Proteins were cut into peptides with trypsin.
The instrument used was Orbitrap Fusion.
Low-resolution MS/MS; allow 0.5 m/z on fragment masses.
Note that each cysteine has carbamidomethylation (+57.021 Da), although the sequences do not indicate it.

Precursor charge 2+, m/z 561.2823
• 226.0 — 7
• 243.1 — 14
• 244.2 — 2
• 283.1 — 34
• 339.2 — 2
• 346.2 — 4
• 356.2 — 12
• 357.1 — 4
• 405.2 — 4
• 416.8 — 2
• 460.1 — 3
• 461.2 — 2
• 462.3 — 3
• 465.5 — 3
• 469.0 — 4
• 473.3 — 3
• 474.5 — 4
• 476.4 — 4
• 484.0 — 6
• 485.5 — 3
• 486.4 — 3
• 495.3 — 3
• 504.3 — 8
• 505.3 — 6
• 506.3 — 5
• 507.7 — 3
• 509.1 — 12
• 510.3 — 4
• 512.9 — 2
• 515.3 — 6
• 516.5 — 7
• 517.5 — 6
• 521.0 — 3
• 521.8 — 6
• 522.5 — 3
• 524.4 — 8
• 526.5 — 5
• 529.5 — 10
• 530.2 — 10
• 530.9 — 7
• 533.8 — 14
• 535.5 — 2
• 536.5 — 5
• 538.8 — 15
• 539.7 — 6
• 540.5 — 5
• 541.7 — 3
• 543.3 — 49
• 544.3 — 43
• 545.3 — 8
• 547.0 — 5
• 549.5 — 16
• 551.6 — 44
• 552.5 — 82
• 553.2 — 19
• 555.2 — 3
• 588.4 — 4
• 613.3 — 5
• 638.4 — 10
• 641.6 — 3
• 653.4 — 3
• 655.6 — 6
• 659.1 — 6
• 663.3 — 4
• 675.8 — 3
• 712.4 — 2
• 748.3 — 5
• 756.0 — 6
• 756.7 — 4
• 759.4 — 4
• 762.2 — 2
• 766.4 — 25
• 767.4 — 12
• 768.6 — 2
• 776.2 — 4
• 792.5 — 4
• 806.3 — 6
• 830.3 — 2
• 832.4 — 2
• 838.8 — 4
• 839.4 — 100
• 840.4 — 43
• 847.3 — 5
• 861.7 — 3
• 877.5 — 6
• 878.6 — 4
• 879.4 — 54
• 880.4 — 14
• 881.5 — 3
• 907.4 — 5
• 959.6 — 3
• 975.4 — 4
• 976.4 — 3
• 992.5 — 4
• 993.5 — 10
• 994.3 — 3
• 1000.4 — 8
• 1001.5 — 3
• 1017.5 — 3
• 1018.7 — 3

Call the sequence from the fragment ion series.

The neutral mass of the precursor (m/z 561.2823, 2+) is 1120.550 Da.

Starting from water plus a proton (19.018), the y series reads from the C-terminus:
y? 346.2: +327.2 = an unassigned stretch
y? 509.1: +162.9 = Y
y? 638.4: +129.3 = E
y? 766.4: +128.0 = K/Q
y? 879.4: +113.0 = L/I
MH+ exceeds the last y ion by 242.2, corresponding to a gap that fits E + L/I, or K/Q + N (order open)

From a start of one proton (1.007), the b ions read from the N-terminal end:
b2 243.1: +242.1 = a gap that fits E + L/I, or K/Q + N (order open)
b3 356.2: +113.1 = L/I
b5 613.3: +257.1 = a gap that fits A + W, or C(+57.02) + P, or E + K/Q, or R + T (order open)
b7 847.3: +234.0 = a gap that fits A + Y, or F + S, or H + P, or M(+15.99) + S (order open)
b8 975.4: +128.1 = K/Q
From the last b ion up to MH+ less water: 128.1 = K/Q

Joining the ladders at b 847.3 and y 346.2: 70.9 = A

These singly charged ions give only part of the sequence: <gap 242.1>L(K/Q)EYA(K/Q)(K/Q). L is written for L/I.

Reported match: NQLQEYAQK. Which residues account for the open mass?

NQ weighs 242.102, for the gap of 242.1.
Whole peptide: calculated 1120.551 Da, measured 1120.550.

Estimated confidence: firm
Peaks accounted for: b2-NH3 226.0 | b2 243.1 | b3-NH3 339.2 | y3 346.2 | b3 356.2 | b3 13C 357.1 | y8++ 504.3 | y4 509.1 | p-H2O++ 552.5 | p-NH3++ 553.2 | b5 613.3 | y5 638.4 | b6-NH3 759.4 | y6 766.4 | y6 13C 767.4 | b7-NH3 830.3 | b7 847.3 | y7 879.4 | y7 13C 880.4 | b8 975.4